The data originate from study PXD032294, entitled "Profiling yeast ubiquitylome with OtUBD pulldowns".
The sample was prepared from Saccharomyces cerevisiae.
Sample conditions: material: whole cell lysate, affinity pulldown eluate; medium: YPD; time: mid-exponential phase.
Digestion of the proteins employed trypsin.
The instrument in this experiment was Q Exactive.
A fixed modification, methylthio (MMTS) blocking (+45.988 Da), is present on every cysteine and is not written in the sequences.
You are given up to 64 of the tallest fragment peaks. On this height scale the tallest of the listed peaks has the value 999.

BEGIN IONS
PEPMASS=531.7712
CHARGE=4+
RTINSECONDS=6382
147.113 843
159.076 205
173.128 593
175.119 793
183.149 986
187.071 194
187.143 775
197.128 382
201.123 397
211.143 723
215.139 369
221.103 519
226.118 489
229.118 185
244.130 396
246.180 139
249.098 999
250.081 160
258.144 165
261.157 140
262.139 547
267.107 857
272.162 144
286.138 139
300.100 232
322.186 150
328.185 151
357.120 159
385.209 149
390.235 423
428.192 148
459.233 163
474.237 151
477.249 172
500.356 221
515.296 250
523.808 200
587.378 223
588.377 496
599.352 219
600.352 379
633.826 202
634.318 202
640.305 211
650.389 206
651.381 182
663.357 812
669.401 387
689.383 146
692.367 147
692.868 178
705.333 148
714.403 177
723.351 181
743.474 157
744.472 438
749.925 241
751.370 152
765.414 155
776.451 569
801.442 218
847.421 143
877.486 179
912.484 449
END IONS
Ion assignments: y1 +K = 147.113 | y2 +D = 262.139 | y3 +K = 390.235 | y5 +FI = 650.389 | y6 +D = 765.414 | y7 +F = 912.484 | y11++ = 692.367 | b2 +EH = 267.107 | b4 +PI = 477.249 | b5 +Y = 640.305 | y2-H2O = 244.130 | y10-H2O++ = 633.826 | y10-NH3++ = 634.318 | b2-H2O = 249.098 | b4-H2O = 459.233 | b6-H2O = 723.351 | y11++ M+1 = 692.868
Plausible peptides: {"EHPIYTVEDKFDFIKDK": "almost certain, 99%"}
Modified residues: none
Formula: C99H146N22O30
Theoretical neutral mass: 2123.0575 Da
Bonds covered: 10 of 16
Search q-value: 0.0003
Protein: Uncharacterized protein TRE1 (TRE1, Q08919)
Location: 570-586
Taxon: Saccharomyces cerevisiae
Neutral mass: 2123.056 Da